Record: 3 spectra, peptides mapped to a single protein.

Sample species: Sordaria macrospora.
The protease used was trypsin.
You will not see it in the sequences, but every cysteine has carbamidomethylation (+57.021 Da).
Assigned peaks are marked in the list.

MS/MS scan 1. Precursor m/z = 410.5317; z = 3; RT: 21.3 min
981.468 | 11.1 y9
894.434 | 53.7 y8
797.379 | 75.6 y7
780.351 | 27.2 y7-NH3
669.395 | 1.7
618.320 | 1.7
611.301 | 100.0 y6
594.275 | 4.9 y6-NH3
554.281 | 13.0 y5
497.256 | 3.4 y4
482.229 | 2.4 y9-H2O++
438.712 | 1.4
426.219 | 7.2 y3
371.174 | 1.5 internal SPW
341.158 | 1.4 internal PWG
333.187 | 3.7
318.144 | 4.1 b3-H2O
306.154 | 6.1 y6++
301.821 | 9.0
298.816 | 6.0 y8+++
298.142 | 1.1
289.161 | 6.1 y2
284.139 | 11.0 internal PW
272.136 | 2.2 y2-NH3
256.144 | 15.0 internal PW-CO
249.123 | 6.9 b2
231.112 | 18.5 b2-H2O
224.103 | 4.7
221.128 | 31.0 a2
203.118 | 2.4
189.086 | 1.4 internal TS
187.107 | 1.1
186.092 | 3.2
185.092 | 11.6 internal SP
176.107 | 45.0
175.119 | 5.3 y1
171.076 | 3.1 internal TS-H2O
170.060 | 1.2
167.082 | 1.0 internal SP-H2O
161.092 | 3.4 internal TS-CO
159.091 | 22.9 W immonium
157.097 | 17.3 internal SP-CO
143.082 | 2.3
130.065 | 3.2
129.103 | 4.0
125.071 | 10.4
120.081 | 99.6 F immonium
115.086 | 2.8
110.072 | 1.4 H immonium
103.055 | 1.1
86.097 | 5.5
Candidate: FTSPWGGAHNR
Certainty: very strong, 99%

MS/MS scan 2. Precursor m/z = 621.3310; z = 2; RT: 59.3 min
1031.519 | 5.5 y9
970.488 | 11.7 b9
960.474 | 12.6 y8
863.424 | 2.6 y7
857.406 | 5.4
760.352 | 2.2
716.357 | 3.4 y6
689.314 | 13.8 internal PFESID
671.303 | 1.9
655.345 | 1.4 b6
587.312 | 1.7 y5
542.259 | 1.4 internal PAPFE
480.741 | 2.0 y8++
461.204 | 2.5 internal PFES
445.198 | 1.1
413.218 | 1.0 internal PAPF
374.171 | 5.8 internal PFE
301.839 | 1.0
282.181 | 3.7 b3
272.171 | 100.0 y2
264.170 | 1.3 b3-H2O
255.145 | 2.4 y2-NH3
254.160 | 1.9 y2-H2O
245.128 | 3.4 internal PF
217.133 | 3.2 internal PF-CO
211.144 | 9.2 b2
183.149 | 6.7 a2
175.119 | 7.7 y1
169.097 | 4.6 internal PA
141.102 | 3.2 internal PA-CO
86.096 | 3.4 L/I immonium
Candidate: LPAPFESIDPR
Certainty: very strong, 99%

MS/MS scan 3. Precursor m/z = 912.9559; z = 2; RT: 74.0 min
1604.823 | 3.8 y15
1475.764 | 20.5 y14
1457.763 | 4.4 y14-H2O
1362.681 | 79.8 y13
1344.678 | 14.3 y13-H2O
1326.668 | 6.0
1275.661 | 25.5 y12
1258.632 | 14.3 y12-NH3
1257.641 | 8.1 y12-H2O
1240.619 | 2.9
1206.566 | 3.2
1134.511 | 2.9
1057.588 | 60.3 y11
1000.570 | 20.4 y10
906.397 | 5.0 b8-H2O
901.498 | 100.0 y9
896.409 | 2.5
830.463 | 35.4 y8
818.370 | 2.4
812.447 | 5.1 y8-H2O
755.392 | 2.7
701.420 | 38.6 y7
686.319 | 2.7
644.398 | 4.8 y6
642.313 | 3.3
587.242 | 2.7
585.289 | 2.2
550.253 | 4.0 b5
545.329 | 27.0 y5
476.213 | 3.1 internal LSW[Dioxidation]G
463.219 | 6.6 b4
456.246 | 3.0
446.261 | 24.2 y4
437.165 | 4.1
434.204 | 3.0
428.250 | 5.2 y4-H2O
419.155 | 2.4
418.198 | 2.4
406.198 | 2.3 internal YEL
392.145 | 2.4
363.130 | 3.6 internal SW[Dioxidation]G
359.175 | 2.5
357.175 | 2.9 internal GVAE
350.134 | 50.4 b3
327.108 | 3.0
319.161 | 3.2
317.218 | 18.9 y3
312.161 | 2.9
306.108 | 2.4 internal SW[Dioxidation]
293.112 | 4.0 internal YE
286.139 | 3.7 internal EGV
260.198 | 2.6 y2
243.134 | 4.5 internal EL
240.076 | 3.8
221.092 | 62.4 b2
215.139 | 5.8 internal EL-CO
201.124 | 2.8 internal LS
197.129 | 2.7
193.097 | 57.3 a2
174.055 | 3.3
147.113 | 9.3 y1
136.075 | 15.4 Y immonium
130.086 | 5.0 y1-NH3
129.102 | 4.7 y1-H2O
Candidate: GYELSW[Dioxidation]GVAEGVVEGIK
Certainty: strong, 90%

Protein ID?
FAD dependent oxidoreductase domain-containing protein (SMACR_02862, A0A8S8ZS38).

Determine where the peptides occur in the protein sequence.
LPAPFESIDPR (39-49), FTSPWGGAHNR (54-64), GYELSWGVAEGVVEGIK (361-377).

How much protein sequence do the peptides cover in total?
Out of 388 residues, 39; that is 10%.